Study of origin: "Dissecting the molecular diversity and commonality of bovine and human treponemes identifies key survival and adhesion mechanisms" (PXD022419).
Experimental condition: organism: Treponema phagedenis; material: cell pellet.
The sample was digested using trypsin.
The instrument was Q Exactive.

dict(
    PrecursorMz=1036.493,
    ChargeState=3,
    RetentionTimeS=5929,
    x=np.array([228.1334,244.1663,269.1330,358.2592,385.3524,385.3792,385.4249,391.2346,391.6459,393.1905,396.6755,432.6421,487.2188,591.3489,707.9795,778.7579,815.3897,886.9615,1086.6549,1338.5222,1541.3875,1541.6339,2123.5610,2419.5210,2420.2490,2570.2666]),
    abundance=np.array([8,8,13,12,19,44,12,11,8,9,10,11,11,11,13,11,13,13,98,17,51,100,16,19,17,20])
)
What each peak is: y_2 +PK at 244.1663; y_3 +F at 391.2346; y_5 +SI at 591.3489; y_10 at 1086.6549; b_13-NH3 at 1338.5222
What it could be:
1) DNGDDTYSLASSEMIFGSMPLSVVSIFPK - 60%
2) none of these - 40%